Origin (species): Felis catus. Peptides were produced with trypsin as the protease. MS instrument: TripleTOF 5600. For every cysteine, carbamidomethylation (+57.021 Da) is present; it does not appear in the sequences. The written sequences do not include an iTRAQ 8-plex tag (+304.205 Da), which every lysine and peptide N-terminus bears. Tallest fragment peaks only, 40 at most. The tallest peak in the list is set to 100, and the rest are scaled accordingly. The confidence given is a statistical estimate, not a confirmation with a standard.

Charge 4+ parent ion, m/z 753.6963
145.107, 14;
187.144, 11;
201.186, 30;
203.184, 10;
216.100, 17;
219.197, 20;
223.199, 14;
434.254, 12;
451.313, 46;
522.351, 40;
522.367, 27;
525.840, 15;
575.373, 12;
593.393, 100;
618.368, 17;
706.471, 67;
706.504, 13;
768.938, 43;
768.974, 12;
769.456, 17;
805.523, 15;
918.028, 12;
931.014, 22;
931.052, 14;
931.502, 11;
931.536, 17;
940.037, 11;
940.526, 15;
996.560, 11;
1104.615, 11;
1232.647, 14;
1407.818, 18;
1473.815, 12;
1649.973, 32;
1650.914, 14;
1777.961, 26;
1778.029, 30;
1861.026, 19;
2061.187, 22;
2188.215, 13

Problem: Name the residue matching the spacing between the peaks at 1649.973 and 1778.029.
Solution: The match is glutamine (Q): gap 128.056, residue mass 128.059.

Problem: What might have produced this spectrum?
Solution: {"ELAKVEEEIQTLSQVLAAK": "99%"}

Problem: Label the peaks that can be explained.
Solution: 434.254 is b1, 451.313 is y1, 522.351 is y2, 525.840 is b4 2+, 575.373 is b5 2+, 593.393 is y3, 618.368 is b3, 706.471 is y4, 768.938 is b8 2+, 931.014 is b11-H2O 2+, 931.536 is b11-NH3 2+, 940.037 is b11 2+, 996.560 is b12 2+, 1407.818 is b7, 1649.973 is b9, 1778.029 is b10, 1861.026 is b11-H2O, 2061.187 is b13-H2O

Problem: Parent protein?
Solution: Tumor protein D52 (TPD52, A0ABI7W8N9), residues 174 to 192.

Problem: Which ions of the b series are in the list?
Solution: b1, b3, b4, b5, b7, b8, b9, b10, b11 and b12.